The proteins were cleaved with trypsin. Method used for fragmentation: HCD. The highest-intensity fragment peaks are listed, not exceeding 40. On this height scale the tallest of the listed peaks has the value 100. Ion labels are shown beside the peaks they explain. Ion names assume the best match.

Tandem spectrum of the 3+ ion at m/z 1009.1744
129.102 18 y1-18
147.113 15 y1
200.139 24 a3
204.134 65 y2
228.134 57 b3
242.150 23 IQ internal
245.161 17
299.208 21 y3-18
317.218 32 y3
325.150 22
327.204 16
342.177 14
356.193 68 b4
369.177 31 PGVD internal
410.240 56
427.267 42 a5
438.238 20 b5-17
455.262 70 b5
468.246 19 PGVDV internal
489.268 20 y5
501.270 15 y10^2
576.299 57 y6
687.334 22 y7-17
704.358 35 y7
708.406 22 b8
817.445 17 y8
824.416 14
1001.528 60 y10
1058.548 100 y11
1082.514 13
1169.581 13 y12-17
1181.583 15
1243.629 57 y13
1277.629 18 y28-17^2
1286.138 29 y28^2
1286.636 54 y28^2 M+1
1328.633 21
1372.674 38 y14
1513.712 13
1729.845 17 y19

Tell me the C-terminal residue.
Lysine (K)

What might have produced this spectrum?
1. GGIQVPGVDVSSSLGGGSVEGQGPSLQSGDIGK, probability 99%

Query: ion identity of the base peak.
Ion: y11. m/z: 1058.548. Corresponds to the last 11 residues (GPSLQSGDIGK), charge 1+.

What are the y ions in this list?
y1, y2, y3, y5, y6, y7, y8, y10, y11, y13, y14, y19 and y28.

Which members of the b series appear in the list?
b3, b4, b5 and b8.

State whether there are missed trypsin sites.
Missed cleavages: none.